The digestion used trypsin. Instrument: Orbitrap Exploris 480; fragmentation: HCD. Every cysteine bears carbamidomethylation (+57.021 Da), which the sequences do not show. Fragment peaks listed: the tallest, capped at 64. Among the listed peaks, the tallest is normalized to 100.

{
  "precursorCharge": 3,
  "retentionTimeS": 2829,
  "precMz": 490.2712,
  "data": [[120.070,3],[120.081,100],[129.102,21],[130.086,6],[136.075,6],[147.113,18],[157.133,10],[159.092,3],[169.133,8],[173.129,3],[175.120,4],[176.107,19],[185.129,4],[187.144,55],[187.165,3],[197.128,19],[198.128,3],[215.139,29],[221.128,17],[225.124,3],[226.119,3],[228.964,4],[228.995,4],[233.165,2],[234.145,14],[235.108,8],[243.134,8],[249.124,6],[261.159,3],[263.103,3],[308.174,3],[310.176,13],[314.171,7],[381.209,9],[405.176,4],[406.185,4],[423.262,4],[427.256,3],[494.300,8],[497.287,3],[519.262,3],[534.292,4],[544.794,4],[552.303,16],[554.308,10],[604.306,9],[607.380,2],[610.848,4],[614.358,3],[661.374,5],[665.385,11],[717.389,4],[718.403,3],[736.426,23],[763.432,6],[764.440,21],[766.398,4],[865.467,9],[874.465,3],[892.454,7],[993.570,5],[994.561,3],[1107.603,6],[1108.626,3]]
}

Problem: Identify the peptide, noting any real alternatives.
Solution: FTINKEEILFSK, probability 0.99

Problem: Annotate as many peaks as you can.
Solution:
F immonium 120.081
TI-CO internal 187.144
TI internal 215.139
y6 736.426
y1-H2O 129.102
TI-H2O internal 197.128
y1 147.113
a2 221.128
y2 234.145
y9^2 554.308
y3 381.209
y7 865.467
EI internal 243.134
y4 494.300
FS internal 235.108
y9 1107.603
y1-NH3 130.086
b2 249.124
y11^2 661.374
y8 993.570
y10^2 610.848
y8^2 497.287
LF internal 261.159
EI-H2O internal 225.124
LF-CO internal 233.165
y5 607.380